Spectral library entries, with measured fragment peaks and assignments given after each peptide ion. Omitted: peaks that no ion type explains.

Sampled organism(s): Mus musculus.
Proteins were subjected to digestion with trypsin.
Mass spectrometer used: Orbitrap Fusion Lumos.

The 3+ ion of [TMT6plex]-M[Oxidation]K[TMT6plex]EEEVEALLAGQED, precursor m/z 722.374
101.0709; I=3 = imm(Q)
102.0549; I=2 = imm(E)
134.0447; I=5 = y1
157.1333; I=1 = internal-AL-28
185.1283; I=2 = internal-AL
186.0871; I=6 = internal-GQ
230.1700; I=8 = tag ion
240.0976; I=1 = internal-QE-18
245.0767; I=18 = y2-18
257.1245; I=3 = internal-AGQ
258.1084; I=2 = internal-QE
263.0873; I=3 = y2
315.1298; I=2 = internal-GQE
373.1353; I=3 = y3-18
386.1675; I=2 = internal-AGQE
431.1410; I=3 = y4-17
496.7783; I=2 = b4^2
502.1779; I=1 = y5-17
519.2046; I=1 = y5
561.2993; I=8 = b5^2
610.8333; I=10 = b6^2
675.3546; I=41 = b7^2
701.8676; I=1 = b8-18^2
710.8730; I=100 = b8^2
758.4109; I=2 = b9-18^2
767.4149; I=64 = b9^2
823.9570; I=12 = b10^2
859.4746; I=3 = b11^2
887.9860; I=1 = b12^2
1356.7386; I=2 = b8-64
1420.7382; I=2 = b8
How sure: 99%

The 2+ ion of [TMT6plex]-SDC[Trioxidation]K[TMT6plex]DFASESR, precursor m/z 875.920
102.0551; I=3 = imm(E)
158.0921; I=3 = y1-17
175.1188; I=21 = y1
230.1700; I=34 = tag ion
245.1243; I=10 = y2-17
262.1508; I=49 = y2
317.2019; I=7 = b1
391.1935; I=12 = y3
432.2291; I=100 = b2
460.2158; I=3 = y4-18
461.1985; I=4 = y4-17
473.2917; I=7 = internal-K[TMT6plex]D
478.2257; I=38 = y4
519.2526; I=4 = b5-18^2
528.2575; I=23 = b5^2
531.2524; I=6 = y5-18
549.2629; I=40 = y5
583.2250; I=4 = b3
584.8120; I=26 = y8^2
624.2845; I=6 = internal-DC[Trioxidation]K[TMT6plex]
696.3311; I=84 = y6
780.3455; I=3 = b10-17^2
811.3579; I=47 = y7
866.9129; I=21 = precursor-18^2
912.4863; I=5 = a4
940.4756; I=9 = b4
1055.5084; I=41 = b5
1168.6163; I=21 = y8
1174.5822; I=6 = a6
1202.5752; I=12 = b6
1273.6096; I=5 = b7
1319.6091; I=31 = y9
How sure: 90%

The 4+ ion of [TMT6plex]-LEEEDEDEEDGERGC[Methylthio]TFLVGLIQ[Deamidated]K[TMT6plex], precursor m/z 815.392
102.0549; I=2 = imm(E)
120.0807; I=18 = imm(F)
143.1178; I=3 = internal-GL-28
157.0971; I=1 = internal-VG
171.1127; I=1 = internal-GL
185.1647; I=1 = internal-LV-28
213.1596; I=1 = internal-LV
215.1389; I=3 = internal-IQ[Deamidated]-28
227.0661; I=1 = internal-ED-18
230.1701; I=13 = tag ion
231.0973; I=1 = internal-EE-28
241.0820; I=2 = internal-EE-18
243.1339; I=3 = internal-IQ[Deamidated]
245.0768; I=3 = internal-ED
259.0925; I=1 = internal-EE
270.1811; I=3 = internal-LVG
284.1970; I=1 = internal-GLI
309.7050; I=5 = y3^2
315.2596; I=2 = a1
343.2544; I=4 = b1
376.2758; I=45 = y1
472.2972; I=5 = b2
487.3081; I=7 = y2-18
505.3185; I=100 = y2
600.3920; I=2 = y3-18
601.3400; I=5 = b3
618.4025; I=57 = y3
730.3824; I=6 = b4
731.4869; I=9 = y4
788.5081; I=36 = y5
845.4089; I=12 = b5
887.5762; I=6 = y6
902.8818; I=3 = b13^2
931.3908; I=2 = b14^2
974.4511; I=7 = b6
1005.8913; I=5 = b15^2
1047.4084; I=18 = b16-18^2
1056.4141; I=23 = b16^2
1089.4784; I=12 = b7
1120.9430; I=7 = b17-18^2
1129.9484; I=48 = b17^2
1177.4857; I=1 = b18-18^2
1177.9889; I=2 = b18-18^2+i
1186.4905; I=36 = b18^2
1218.5214; I=3 = b8
1236.0254; I=6 = b19^2
1264.5352; I=24 = b20^2
1321.0765; I=4 = b21^2
1347.5646; I=2 = b9
1462.5894; I=7 = b10
How sure: 99%

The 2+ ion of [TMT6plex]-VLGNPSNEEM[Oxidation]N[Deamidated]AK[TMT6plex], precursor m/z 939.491
230.1702; I=19 = tag ion
301.2438; I=12 = a1
329.2388; I=17 = b1
376.2761; I=7 = y1
414.3283; I=2 = a2
442.3232; I=11 = b2
447.3134; I=25 = y2
499.3448; I=8 = b3
562.3405; I=4 = y3
585.3928; I=8 = a4
613.3879; I=21 = b4
645.3777; I=5 = y4-64
709.3762; I=1 = y4
710.4409; I=1 = b5
774.4205; I=3 = y5-64
797.4728; I=2 = b6
838.4192; I=1 = y5
903.4632; I=2 = y6-64
907.4890; I=100 = precursor-64^2
911.5156; I=3 = b7
930.4830; I=3 = precursor-18^2
1012.5639; I=1 = a8
1017.5057; I=3 = y7-64
1040.5582; I=3 = b8
1104.5380; I=2 = y8-64
1141.6057; I=2 = a9
1169.6013; I=3 = b9
1201.5908; I=12 = y9-64
1265.5885; I=3 = y9
1315.6337; I=2 = y10-64
1367.6646; I=6 = b11-64
1372.6545; I=5 = y11-64
1431.6636; I=2 = b11
1436.6548; I=1 = y11
1485.7383; I=5 = y12-64
1549.7384; I=1 = y12
How sure: 99%